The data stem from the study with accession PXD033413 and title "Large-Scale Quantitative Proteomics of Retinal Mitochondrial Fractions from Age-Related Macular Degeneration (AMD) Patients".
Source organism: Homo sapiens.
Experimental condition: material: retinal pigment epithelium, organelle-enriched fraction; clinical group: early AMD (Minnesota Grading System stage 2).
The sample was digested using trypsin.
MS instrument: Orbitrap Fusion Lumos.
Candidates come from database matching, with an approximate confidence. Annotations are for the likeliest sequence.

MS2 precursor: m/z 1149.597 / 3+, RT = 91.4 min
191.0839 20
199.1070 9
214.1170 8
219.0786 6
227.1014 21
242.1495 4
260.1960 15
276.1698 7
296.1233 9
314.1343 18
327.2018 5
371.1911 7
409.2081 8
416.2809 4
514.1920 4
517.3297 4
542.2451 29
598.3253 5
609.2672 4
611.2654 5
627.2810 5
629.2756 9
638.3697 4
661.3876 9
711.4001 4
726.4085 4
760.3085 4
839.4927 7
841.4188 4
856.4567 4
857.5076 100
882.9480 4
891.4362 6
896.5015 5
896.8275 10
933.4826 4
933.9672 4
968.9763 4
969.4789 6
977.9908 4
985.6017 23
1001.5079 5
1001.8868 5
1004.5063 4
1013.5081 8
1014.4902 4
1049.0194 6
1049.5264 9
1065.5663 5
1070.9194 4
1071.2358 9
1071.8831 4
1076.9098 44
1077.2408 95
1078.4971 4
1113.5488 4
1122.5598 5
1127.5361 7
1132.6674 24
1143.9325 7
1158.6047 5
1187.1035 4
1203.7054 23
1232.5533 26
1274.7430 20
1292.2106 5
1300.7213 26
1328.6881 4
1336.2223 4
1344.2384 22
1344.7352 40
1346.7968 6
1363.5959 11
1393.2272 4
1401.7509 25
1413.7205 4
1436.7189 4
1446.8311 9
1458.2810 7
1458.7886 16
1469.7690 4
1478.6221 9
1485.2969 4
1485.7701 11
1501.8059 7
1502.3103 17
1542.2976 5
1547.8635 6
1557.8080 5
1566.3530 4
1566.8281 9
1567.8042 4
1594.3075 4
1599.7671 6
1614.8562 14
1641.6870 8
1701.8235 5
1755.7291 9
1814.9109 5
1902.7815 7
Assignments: 191.0839 = a2 | 214.1170 = internal AAA | 219.0786 = b2 | 260.1960 = y2 | 296.1233 = internal PES-18 | 314.1343 = internal PES | 371.1911 = internal P[+15.9949]GVT | 416.2809 = y4 | 514.1920 = b5-18 | 517.3297 = y5 | 542.2451 = internal PESLD | 627.2810 = b6-18 | 629.2756 = internal PESLDS | 661.3876 = y7 | 760.3085 = b7 | 839.4927 = y9-18 | 857.5076 = y9 | 985.6017 = y10 | 1076.9098 = y33^3 | 1077.2408 = y33^3 13C | 1132.6674 = y11 | 1143.9325 = p-17^3 | 1203.7054 = y12 | 1274.7430 = y13 | 1292.2106 = y27-17^2 | 1300.7213 = y27^2 | 1344.2384 = y28^2 | 1344.7352 = y28^2 13C | 1393.2272 = y29-17^2 | 1401.7509 = y29^2 | 1458.2810 = y30^2 | 1458.7886 = y30^2 13C | 1501.8059 = y31^2 | 1502.3103 = y31^2 13C | 1557.8080 = y32-17^2 | 1594.3075 = b33^2 | 1614.8562 = y33^2
Best hit: SMPESLDSPTSGR[+14.0157]P[+15.9949]GVTSLTAAAAFKPVGSTGVIK [35%]
Neutral mass: 3445.769 Da